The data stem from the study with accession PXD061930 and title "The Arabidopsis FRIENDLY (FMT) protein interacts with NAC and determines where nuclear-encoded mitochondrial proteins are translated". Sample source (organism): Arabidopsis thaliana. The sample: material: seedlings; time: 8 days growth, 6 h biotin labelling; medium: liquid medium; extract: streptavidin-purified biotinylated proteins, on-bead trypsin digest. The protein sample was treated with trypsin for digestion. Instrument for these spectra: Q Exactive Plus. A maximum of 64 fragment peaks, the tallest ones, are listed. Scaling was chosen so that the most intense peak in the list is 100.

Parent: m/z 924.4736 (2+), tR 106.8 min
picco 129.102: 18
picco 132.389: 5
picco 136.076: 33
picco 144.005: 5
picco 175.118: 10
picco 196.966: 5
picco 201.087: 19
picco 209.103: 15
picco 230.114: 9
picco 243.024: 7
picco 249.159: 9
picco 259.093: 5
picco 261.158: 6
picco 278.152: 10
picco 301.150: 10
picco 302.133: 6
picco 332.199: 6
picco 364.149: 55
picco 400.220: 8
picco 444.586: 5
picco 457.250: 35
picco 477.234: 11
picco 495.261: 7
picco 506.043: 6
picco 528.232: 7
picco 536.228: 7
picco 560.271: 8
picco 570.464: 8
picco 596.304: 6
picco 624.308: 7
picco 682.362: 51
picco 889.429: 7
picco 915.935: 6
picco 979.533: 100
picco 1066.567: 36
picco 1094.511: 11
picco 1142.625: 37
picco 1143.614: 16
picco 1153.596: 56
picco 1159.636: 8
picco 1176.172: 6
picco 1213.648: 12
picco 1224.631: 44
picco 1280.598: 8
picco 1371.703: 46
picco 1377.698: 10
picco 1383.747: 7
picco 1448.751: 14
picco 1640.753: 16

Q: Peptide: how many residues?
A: 17 residues long.

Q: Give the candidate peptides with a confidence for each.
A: AEYIFASSPSLPQPQGR
Reliability: fairly confident

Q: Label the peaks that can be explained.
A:
- 175.12: y1
- 457.25: y4
- 682.36: y6
- 979.53: y9
- 1066.57: y10
- 1153.60: y11
- 1224.63: y12
- 1371.70: y13
- 201.09: b2
- 364.15: b3
- 477.23: b4
- 624.31: b5
- 596.30: a5
- 261.16: int. IF
- 332.20: int. IFA
- 495.26: int. YIFA
- 136.08: imm. Y

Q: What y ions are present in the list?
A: y1, y4, y6, y9, y10, y11, y12 and y13.

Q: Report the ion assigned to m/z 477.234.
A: Peak at m/z 477.234, assigned b4: the first 4 residues (AEYI), charge 1+.

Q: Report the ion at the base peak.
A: The peak at m/z 979.533 comes from y9, that is, the last 9 residues (PSLPQPQGR), charge 1+.

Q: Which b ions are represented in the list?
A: b2, b3, b4 and b5.